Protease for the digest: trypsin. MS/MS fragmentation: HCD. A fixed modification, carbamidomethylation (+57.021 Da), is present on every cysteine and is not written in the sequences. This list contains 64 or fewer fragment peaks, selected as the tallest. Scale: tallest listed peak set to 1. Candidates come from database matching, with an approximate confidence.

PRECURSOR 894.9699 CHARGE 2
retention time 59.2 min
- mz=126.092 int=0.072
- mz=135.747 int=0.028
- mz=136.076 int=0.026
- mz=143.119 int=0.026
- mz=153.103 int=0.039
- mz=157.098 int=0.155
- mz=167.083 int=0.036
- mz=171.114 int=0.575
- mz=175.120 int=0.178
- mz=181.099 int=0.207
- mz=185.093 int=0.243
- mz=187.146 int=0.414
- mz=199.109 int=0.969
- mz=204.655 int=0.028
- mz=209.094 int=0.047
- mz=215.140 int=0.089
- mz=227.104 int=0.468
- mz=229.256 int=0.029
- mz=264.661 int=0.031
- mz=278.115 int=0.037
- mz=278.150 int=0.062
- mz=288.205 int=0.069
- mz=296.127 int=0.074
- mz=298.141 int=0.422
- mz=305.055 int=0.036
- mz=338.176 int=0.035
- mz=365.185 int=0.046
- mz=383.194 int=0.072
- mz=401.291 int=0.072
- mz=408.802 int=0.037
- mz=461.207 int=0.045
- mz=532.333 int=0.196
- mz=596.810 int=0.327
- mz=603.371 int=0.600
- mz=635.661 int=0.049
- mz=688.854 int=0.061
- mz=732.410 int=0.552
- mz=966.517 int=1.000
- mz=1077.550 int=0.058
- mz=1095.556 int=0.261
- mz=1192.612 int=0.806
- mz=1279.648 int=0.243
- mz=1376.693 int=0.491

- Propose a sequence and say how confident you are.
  {"TLPTPSPEAYQ[Deamidated]AMLLR": 0.99}

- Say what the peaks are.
  966.517,y8
199.109,int(PT)
1192.612,y10
603.371,y5
171.114,int(PT-CO)
732.410,y6
1376.693,y12
227.104,int(PE)
298.141,int(PEA)
187.146,a2
596.810,y10++
1095.556,y9
1279.648,y11
185.093,int(PS)
181.099,int(PT-H2O)
532.333,y4
175.120,y1
157.098,int(PS-CO)
215.140,b2
401.291,y3
383.194,int(PTPS)
288.205,y2
688.854,y12++
1077.550,y9-H2O
209.094,int(PE-H2O)
461.207,int(PEAY)
167.083,int(PS-H2O)
136.076,imm Y

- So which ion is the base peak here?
  It is y8 at m/z 966.517: the last 8 residues (AYQAMLLR), charge 1+.